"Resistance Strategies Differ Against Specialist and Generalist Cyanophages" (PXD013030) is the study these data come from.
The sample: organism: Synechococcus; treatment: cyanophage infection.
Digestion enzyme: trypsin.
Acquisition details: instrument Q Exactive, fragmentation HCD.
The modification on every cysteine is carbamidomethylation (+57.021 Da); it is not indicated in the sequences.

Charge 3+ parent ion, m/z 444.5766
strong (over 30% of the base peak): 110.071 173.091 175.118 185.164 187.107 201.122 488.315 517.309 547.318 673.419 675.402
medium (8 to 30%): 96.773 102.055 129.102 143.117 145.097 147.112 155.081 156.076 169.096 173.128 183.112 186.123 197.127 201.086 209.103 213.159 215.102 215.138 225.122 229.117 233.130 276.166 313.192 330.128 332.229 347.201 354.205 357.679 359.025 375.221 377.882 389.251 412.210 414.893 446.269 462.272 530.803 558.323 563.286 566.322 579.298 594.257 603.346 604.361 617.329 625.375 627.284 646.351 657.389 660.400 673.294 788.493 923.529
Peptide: AEAHNAIHSLIR
Probability: 99%
Precursor error: -2.0 ppm; Measured neutral mass: 1330.708 Da; Residues whose order the peaks leave open: A1-E2, N5-A6, S9-I11
Fragment annotation: {"175.118": "y1", "488.315": "y4", "625.375": "y5", "313.192": "y5 2+", "923.529": "y8", "462.272": "y8 2+", "530.803": "y9 2+", "354.205": "y9 3+", "566.322": "y10 2+", "377.882": "y10 3+", "201.086": "b2", "594.257": "b6", "579.298": "b11 2+", "173.091": "a2", "102.055": "imm(E)", "110.071": "imm(H)"}